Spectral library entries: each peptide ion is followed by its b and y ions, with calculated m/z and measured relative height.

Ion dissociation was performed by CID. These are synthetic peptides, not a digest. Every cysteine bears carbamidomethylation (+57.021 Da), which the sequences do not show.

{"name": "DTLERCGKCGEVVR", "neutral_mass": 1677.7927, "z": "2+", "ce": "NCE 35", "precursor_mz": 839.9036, "peaks": [[782.390,100,"y13++"],[610.803,15,"y10++"],[1064.498,8,"y9"],[1504.688,5,"b13"],[373.256,4,"y3"],[615.310,4,"b5"],[719.350,4,"y6"],[775.340,4,"b6"],[752.848,3,"b13++"],[904.467,3,"y8"],[1306.551,3,"b11"],[559.320,2,"y5"],[731.866,2,"y12++"],[832.362,2,"b7"],[589.258,1,"b10++"],[703.314,1,"b12++"],[847.445,1,"y7"],[960.457,1,"b8"]]}

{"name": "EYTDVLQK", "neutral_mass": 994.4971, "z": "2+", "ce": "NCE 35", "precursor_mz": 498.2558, "peaks": [[388.255,100,"y3"],[703.398,79,"y6"],[487.324,40,"y4"],[602.351,37,"y5"],[275.171,35,"y2"],[352.203,30,"y6++"],[147.113,12,"y1"],[293.113,7,"b2"],[433.735,5,"y7++"]]}

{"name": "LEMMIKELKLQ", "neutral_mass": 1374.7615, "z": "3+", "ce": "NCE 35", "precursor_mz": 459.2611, "peaks": [[567.325,100,"y9++"],[631.846,24,"y10++"],[243.134,11,"b2"],[501.340,7,"y4"],[615.353,4,"b10++"],[630.382,4,"y5"],[374.174,3,"b3"],[436.284,3,"y7++"],[438.222,3,"b7++"],[558.811,3,"b9++"],[147.076,2,"y1"],[379.742,2,"y6++"],[388.255,2,"y3"],[618.299,2,"b5"],[505.215,1,"b4"]]}

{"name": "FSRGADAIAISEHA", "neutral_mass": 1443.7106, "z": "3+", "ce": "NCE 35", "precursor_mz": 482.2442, "peaks": [[443.188,100,"y4"],[445.230,97,"b9++"],[627.310,97,"y6"],[409.711,89,"b8++"],[556.273,77,"y5"],[463.733,51,"y9++"],[678.339,49,"b13++"],[501.772,33,"b10++"],[545.288,32,"b11++"],[818.416,31,"b8"],[705.331,28,"b7"],[314.158,27,"y6++"],[889.453,23,"b9"],[356.156,20,"y3"],[278.640,16,"y5++"],[609.809,13,"b12++"],[370.701,11,"y7++"],[634.294,9,"b6"],[353.169,8,"b7++"],[391.209,6,"b3"],[406.219,6,"y8++"],[649.328,6,"y13++"],[227.114,5,"y2"],[448.230,5,"b4"],[317.651,4,"b6++"],[235.108,3,"b2"],[499.251,3,"y10++"],[740.394,3,"y7"],[519.267,2,"b5"],[527.762,2,"y11++"],[605.812,2,"y12++"]]}